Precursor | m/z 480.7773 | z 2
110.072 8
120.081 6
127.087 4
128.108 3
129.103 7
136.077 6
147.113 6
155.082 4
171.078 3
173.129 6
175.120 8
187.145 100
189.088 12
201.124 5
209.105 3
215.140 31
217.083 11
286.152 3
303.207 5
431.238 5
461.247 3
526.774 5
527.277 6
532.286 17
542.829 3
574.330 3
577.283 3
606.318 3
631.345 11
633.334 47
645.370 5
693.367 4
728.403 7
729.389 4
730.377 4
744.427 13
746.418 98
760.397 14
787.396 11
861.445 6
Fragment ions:
  175.120 y1 +R
  431.238 y3 +QQ
  532.286 y4 +T
  633.334 y5 +T
  746.418 y6 +L
  215.140 b2 +TI
  286.152 y2-NH3
  728.403 y6-H2O
  729.389 y6-NH3
  187.145 a2
Proposed sequence: TILTTQQR, 99%
Modified residues: none
Precursor error: +0.1 ppm

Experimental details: Material from Homo sapiens was analysed. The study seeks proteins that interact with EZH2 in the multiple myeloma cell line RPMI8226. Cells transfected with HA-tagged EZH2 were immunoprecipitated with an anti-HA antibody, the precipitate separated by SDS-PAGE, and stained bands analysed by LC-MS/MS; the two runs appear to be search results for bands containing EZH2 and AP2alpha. Conditions of this sample: strain: RPMI8226; material: myeloma cell line immunoprecipitate; genotype: transfected with HA-EZH2 plasmid; treatment: anti-HA immunoprecipitation (bait HA-EZH2); extract: anti-HA immunoprecipitate, SDS-PAGE gel band, trypsin digest. The protein sample was treated with trypsin for digestion. MS2 spectra: HCD, acquired on LTQ Orbitrap.